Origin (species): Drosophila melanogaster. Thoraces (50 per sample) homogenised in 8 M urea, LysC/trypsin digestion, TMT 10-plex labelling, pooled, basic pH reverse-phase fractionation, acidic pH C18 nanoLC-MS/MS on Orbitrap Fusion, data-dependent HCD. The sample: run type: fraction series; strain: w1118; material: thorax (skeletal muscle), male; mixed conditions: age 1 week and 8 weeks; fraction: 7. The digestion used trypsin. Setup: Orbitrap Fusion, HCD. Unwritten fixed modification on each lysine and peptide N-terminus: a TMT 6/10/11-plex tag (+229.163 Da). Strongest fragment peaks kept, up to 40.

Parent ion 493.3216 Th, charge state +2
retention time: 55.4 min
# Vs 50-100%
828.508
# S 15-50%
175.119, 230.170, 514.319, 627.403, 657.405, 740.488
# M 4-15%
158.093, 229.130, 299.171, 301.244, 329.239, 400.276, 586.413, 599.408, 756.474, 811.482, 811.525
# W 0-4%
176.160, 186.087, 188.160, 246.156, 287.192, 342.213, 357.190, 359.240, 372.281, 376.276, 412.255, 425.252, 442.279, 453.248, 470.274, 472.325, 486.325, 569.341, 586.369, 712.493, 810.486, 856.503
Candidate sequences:
1. VANILAR 0.99
Chemical formula: C41[13C]4H81N12[15N]O11
Monoisotopic mass: 984.6283 Da
Error: +0.3 ppm
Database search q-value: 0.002
Protein match: Ejaculatory bulb-specific protein 1 (Ebp, Q9U6L5)
Protein positions: 77-83
Species: Drosophila melanogaster
Ions assigned:
175.12 y1
246.16 y2
359.24 y3
472.33 y4
586.37 y5
657.41 y6
329.24 b1
400.28 b2
514.32 b3
627.40 b4
740.49 b5
811.53 b6
158.09 y1-NH3
229.13 y2-NH3
342.21 y3-NH3
569.34 y5-NH3
301.24 a1
372.28 a2
486.33 a3
599.41 a4
712.49 a5
186.09 internal AN
299.17 internal ANI
412.26 internal ANIL
230.17 whole tag